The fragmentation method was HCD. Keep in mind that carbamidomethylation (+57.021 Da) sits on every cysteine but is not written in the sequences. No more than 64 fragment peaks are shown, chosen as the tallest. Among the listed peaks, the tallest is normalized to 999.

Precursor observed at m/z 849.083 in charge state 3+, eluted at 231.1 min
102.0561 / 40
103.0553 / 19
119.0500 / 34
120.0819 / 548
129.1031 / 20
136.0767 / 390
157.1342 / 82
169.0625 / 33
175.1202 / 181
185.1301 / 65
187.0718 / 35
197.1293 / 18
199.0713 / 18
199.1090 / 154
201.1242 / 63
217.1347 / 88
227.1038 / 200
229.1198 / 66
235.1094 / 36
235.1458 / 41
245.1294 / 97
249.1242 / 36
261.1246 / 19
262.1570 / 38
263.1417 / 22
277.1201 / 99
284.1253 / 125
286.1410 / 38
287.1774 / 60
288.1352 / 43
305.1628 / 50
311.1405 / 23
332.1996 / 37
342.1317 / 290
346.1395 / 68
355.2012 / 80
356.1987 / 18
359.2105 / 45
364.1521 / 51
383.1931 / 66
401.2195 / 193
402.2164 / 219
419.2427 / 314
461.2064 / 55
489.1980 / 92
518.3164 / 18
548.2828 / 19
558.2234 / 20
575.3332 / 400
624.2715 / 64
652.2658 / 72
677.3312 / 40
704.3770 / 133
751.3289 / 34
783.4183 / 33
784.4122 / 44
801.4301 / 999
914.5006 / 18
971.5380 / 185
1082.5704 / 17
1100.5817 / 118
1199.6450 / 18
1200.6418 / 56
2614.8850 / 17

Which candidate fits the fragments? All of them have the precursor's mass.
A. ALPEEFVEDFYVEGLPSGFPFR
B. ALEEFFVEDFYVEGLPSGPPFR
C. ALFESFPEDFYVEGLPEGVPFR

C, i.e. ALFESFPEDFYVEGLPEGVPFR.

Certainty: 99%
Marked peaks: 102.0561 Imm-E; 120.0819 Imm-F; 136.0767 Imm-Y; 157.1342 a2; 169.0625 EG-18 internal; 175.1202 y1; 185.1301 b2; 187.0718 EG internal; 197.1293 VP internal; 199.1090 PE-28 internal; 201.1242 VE-28 internal; 217.1347 FP-28 internal; 227.1038 PE internal; 229.1198 VE internal; 235.1094 SF internal; 235.1458 YV-28 internal; 245.1294 FP internal; 249.1242 FE-28 internal; 263.1417 YV internal; 277.1201 FE internal; 284.1253 PEG internal; 286.1410 VEG internal; 305.1628 y2-17; 311.1405 FY internal; 332.1996 b3; 342.1317 PED internal; 346.1395 FES-18 internal; 364.1521 FES internal; 383.1931 PEGV internal; 401.2195 y7(2+); 402.2164 y3-17; 419.2427 y3; 461.2064 ESFP internal; 489.1980 FPED internal; 518.3164 y4; 575.3332 y5; 652.2658 PEDFY internal; 677.3312 b6-18; 704.3770 y6; 783.4183 y7-18; 801.4301 y7; 971.5380 y9; 1082.5704 y10-18; 1100.5817 y10; 1199.6450 y11